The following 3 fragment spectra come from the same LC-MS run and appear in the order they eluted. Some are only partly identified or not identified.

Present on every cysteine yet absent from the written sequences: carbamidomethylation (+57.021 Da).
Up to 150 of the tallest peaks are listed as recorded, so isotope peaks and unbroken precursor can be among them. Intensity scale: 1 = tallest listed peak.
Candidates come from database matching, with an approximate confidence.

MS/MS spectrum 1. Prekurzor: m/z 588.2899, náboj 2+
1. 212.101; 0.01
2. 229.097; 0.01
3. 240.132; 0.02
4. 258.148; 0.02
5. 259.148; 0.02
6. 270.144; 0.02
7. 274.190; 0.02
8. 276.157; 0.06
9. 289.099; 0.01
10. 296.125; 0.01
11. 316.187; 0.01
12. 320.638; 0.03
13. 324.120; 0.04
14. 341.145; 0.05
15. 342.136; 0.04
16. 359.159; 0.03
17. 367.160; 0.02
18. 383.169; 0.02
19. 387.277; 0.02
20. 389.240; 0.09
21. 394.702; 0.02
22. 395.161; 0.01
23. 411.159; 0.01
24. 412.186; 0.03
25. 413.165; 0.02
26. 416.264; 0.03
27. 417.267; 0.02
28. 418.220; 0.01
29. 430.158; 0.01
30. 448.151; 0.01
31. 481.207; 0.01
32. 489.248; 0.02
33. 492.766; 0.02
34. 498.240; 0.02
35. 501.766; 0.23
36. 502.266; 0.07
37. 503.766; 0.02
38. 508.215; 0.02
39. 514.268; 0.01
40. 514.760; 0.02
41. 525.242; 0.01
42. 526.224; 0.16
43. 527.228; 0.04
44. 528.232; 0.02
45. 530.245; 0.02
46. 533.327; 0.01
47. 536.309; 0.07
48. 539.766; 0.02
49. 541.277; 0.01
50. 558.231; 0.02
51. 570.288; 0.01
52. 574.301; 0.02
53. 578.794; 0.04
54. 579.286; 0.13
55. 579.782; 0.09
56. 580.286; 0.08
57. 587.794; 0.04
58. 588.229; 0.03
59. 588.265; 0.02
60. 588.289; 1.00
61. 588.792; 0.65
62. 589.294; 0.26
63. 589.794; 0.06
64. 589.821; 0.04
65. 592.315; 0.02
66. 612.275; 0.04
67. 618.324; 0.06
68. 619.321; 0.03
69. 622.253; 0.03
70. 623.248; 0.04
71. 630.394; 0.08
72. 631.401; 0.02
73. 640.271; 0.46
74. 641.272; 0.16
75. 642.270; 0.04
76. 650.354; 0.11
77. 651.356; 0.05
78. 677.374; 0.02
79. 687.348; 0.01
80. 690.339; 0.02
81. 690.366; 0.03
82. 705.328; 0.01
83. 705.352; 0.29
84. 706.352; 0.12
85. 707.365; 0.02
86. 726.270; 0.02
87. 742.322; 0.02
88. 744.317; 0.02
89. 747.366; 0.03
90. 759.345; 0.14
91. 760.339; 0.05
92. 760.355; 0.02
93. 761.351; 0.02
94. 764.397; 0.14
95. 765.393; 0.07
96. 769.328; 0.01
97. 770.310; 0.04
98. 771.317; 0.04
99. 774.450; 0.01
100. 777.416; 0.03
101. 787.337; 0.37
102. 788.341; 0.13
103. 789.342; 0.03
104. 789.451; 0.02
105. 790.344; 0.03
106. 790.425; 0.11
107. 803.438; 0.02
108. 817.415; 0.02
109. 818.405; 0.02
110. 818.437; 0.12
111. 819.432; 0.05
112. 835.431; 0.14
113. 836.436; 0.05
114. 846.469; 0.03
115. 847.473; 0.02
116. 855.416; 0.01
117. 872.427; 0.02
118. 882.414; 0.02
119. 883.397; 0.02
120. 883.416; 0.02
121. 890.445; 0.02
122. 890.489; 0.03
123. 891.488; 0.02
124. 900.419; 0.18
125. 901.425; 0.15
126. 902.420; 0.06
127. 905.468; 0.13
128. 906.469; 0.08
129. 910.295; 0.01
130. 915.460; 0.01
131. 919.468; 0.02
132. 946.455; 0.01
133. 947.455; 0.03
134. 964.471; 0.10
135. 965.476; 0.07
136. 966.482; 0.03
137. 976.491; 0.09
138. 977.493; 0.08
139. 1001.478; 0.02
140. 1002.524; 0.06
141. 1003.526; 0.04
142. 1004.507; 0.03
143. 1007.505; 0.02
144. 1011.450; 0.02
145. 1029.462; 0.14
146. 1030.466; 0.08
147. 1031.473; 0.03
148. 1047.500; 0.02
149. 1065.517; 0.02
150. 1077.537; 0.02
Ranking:
* QT[Dehydrated]EANNFLEK, 0.85
* something unlisted, 0.15
Calculated monoisotopic mass: 1174.5619 Da
Precursor neutral mass: 1174.565 Da
Peaks accounted for: b2 (212.101) | y2-H2O (258.148) | y2 (276.157) | b3-NH3 (324.120) | b3 (341.145) | y3 (389.240) | b4-NH3 (395.161) | b4 (412.186) | y7(2+) (418.220) | internal NNFL (489.248) | b5-H2O (508.215) | b5 (526.224) | b5 iso1 (527.228) | b5 iso2 (528.232) | y4 (536.309) | precursor-H2O(2+) (579.286) | precursor(2+) (588.289) | precursor(2+) iso1 (588.792) | precursor(2+) iso2 (589.294) | precursor(2+) iso3 (589.794) | a6 (612.275) | b6-H2O (622.253) | b6-NH3 (623.248) | b6 (640.271) | b6 iso1 (641.272) | b6 iso2 (642.270) | y5 (650.354) | y5 iso1 (651.356) | y6-NH3 (747.366) | a7 (759.345) | a7 iso1 (760.355) | y6 (764.397) | b7-H2O (769.328) | b7-NH3 (770.310) | b7-NH3 iso1 (771.317) | b7 (787.337) | b7 iso1 (788.341) | b7 iso2 (789.342) | b7 iso3 (790.344) | y7-H2O (817.415) | y7-NH3 (818.405) | y7 (835.431) | y7 iso1 (836.436) | a8 (872.427) | b8-H2O (882.414) | b8-NH3 (883.397) | b8-H2O iso1 (883.416) | b8 (900.419) | b8 iso1 (901.425) | y8-H2O (946.455) | y8-NH3 (947.455) | y8 (964.471) | y8 iso1 (965.476) | y8 iso2 (966.482) | b9-H2O (1011.450) | b9 (1029.462) | b9 iso1 (1030.466) | b9 iso2 (1031.473) | y9 (1047.500)

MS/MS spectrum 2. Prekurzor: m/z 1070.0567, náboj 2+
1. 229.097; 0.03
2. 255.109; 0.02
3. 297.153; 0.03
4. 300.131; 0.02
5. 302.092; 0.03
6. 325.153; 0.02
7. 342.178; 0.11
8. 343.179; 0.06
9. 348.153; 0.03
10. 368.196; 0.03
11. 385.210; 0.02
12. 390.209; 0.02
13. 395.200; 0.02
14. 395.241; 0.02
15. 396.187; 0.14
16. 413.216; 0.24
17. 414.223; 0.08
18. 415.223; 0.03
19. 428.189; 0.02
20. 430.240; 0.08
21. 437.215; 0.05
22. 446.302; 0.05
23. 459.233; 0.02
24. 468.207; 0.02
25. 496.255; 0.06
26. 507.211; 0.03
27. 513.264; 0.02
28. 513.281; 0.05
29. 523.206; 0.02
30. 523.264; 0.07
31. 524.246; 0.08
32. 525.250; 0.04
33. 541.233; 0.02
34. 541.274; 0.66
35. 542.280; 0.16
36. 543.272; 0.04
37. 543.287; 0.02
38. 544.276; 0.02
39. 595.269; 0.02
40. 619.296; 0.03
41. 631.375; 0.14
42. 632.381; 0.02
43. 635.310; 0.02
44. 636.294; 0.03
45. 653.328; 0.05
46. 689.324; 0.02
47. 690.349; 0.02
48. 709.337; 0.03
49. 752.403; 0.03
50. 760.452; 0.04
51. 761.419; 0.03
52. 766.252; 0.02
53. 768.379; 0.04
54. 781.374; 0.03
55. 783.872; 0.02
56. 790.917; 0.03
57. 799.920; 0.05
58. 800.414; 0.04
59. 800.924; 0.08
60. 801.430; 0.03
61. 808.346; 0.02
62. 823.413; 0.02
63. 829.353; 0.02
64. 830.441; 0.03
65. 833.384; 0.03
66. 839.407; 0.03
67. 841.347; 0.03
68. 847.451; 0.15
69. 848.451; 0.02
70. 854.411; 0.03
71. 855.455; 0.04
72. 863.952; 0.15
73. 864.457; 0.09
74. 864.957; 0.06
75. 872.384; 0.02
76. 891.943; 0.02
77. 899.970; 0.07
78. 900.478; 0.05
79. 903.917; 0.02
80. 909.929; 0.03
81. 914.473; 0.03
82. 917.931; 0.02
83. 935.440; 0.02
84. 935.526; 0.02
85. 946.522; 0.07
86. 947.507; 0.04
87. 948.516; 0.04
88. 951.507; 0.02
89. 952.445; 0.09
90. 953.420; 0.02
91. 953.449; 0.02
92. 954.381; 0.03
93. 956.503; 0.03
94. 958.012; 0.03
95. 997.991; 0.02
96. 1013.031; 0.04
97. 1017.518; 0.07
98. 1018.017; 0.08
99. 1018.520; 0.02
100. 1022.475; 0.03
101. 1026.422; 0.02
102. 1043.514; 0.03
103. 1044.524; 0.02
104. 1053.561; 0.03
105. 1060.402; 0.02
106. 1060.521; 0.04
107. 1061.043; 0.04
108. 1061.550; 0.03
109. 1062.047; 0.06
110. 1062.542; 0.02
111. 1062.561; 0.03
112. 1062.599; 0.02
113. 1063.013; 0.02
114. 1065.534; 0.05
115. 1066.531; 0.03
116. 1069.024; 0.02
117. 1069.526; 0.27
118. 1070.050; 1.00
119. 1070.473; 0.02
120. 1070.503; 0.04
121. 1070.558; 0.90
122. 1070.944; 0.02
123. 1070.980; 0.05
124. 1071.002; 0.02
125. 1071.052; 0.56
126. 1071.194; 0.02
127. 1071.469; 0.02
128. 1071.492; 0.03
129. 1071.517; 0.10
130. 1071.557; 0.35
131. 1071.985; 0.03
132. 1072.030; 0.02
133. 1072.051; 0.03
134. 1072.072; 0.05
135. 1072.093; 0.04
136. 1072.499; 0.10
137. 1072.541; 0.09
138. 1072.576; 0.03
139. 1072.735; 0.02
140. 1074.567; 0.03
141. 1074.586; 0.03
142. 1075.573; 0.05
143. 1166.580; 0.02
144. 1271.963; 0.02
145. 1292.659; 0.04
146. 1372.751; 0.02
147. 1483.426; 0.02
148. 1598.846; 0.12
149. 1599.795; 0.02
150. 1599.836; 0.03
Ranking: no peptide assigned
Precursor neutral mass: 2138.099 Da

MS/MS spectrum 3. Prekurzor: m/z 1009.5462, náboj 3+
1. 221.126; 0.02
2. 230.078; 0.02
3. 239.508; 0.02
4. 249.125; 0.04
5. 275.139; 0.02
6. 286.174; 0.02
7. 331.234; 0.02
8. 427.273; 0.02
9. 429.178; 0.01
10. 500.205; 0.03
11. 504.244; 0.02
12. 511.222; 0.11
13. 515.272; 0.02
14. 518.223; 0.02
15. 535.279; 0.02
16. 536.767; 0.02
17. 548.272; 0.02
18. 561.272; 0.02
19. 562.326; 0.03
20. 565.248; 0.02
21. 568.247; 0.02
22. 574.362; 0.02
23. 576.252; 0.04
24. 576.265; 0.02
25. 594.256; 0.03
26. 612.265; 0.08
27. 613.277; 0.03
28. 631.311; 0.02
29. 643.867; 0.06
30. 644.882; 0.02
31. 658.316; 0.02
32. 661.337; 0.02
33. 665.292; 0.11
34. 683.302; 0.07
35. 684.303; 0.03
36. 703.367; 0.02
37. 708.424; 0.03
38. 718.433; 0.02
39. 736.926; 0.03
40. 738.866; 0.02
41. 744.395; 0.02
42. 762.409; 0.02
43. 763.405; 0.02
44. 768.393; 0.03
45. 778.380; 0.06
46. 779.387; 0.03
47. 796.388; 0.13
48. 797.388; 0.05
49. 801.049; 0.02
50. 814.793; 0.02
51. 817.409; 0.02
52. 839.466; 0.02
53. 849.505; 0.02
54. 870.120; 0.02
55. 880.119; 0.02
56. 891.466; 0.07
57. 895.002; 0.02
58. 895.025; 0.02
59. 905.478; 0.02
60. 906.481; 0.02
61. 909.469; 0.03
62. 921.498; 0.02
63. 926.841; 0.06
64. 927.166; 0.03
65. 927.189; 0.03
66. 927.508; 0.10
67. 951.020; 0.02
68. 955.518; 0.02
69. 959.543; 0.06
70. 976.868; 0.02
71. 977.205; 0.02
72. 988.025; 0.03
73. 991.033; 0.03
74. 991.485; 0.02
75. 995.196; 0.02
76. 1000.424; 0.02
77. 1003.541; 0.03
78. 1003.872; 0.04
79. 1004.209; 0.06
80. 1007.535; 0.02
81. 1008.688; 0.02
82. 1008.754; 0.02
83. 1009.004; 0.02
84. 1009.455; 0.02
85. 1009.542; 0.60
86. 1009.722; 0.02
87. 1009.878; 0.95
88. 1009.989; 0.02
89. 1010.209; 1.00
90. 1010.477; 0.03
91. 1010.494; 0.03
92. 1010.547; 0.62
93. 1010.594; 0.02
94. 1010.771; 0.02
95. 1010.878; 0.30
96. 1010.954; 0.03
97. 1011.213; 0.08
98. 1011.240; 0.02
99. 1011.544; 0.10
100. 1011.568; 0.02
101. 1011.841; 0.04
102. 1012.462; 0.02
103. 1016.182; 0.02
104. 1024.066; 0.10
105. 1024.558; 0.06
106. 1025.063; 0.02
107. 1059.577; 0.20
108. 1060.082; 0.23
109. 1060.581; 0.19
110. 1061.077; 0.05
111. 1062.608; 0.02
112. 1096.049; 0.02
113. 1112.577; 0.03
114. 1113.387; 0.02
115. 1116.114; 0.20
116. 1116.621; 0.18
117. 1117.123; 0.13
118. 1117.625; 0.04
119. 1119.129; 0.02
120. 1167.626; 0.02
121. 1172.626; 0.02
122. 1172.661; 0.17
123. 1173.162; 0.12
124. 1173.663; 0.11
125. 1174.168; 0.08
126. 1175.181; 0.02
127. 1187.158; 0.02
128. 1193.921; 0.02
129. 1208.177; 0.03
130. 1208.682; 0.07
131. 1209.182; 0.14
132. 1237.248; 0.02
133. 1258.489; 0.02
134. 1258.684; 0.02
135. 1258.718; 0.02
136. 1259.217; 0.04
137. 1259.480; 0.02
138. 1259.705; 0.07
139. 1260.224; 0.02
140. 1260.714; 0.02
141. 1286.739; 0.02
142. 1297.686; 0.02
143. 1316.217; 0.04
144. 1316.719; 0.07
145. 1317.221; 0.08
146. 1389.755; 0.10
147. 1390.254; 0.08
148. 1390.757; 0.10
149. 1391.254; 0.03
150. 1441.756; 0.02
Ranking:
* TFFDVALLAEEFGIGKPKPDIYLELAK picked at isotope +2, 0.90
Calculated monoisotopic mass: 3023.6260 Da
Precursor neutral mass: 3025.617 Da (M+2 peak)
Peaks accounted for: a2 (221.126) | b2 (249.125) | y3 (331.234) | b4 (511.222) | y11(2+) (643.867) | y7 (849.505) | y16(2+) (895.025) | b17-H2O(2+) (909.469) | y17-NH3(2+) (951.020) | y17(2+) (959.543) | y18(2+) (1024.066) | y19(2+) (1059.577) | y19(2+) iso1 (1060.082) | y19(2+) iso2 (1060.581) | y19(2+) iso3 (1061.077) | y20(2+) (1116.114) | y20(2+) iso1 (1116.621) | y20(2+) iso2 (1117.123) | y20(2+) iso3 (1117.625) | y21(2+) (1172.661) | y21(2+) iso1 (1173.162) | y21(2+) iso2 (1173.663) | y21(2+) iso3 (1174.168) | y22(2+) (1208.177) | y22(2+) iso1 (1208.682) | y22(2+) iso2 (1209.182) | y11 (1286.739)

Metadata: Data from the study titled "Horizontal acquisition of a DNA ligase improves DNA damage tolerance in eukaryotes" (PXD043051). The sample was taken from Adineta vaga. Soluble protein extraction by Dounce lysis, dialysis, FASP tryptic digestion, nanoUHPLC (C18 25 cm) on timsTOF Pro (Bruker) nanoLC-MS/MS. Sample details: material: whole animal soluble protein extract. Proteins were subjected to digestion with trypsin. For these measurements the instrument was timsTOF Pro.